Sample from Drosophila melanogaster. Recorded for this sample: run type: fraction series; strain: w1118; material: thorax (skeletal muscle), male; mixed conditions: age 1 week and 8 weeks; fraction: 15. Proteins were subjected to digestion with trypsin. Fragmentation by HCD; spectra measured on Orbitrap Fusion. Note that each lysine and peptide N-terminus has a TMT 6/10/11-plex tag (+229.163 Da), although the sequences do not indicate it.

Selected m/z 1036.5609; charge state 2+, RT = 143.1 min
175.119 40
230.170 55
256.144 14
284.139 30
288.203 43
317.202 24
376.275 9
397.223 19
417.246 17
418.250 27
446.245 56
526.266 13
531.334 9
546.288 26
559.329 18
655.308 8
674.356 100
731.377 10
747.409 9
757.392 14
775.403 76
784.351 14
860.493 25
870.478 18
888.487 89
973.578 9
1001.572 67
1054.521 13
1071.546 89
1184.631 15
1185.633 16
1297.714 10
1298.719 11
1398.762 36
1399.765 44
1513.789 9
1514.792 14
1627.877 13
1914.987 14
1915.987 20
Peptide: SELDTLIPWLEEELR - near certain
Mods: only the fixed ones
Formula: C91[13C]4H151N20[15N]O30
Calculated mass: 2071.1040 Da
Error: +1.6 ppm
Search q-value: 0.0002
Residues whose order the peaks leave open: P8-E11
Fragment matches: 175.12: y1 +R | 288.20: y2 +L | 417.25: y3 +E | 546.29: y4 +E | 1071.55: y8 | 1184.63: y9 +I | 1297.71: y10 +L | 1398.76: y11 +T | 1513.79: y12 +D | 757.39: y12^2 | 317.20: b1 +S | 446.25: b2 +E | 559.33: b3 +L | 674.36: b4 +D | 775.40: b5 +T | 888.49: b6 +L | 1001.57: b7 +I | 1054.52: y8-NH3 | 870.48: b6-H2O | 418.25: a2 | 531.33: a3 | 747.41: a5 | 860.49: a6 | 973.58: a7 | 256.14: PW-CO internal | 284.14: PW internal | 397.22: IPW internal | 526.27: PWLE internal | 655.31: PWLEE internal | 784.35: PWLEEE internal | 230.17: whole tag | 1185.63: y9+i | 1298.72: y10+i | 1399.77: y11+i | 1514.79: y12+i